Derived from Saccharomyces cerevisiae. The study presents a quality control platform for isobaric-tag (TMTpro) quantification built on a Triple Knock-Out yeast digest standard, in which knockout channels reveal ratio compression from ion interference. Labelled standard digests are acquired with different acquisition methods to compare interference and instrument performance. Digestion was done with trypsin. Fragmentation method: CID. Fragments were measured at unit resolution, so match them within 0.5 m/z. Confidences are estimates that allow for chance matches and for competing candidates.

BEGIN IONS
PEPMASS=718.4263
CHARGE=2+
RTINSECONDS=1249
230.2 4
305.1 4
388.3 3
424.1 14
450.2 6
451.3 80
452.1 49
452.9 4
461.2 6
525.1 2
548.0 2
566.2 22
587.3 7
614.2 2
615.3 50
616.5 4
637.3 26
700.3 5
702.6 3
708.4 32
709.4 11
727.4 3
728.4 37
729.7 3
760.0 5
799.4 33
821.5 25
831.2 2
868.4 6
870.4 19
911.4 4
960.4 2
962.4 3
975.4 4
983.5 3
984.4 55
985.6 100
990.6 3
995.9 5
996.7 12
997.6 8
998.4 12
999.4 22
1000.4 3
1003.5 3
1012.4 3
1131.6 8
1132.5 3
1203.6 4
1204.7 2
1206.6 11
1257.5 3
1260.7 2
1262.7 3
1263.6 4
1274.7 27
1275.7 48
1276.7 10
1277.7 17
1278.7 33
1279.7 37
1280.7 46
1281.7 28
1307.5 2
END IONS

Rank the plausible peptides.
1. [iTRAQ8plex]-FYIAADK[iTRAQ8plex] 99%

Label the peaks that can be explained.
a1 424.1
y1 451.3
y2 566.2
a2 587.3
b2 615.3
y3 637.3
a3 700.3
y4 708.4
b3 728.4
b4 799.4
y5 821.5
b5 870.4
y6 984.4
b6 985.6

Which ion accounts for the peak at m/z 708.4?
The annotation at m/z 708.4 is y4, which stands for the last 4 residues (AADK), charge 1+.

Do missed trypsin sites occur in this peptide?
No, none.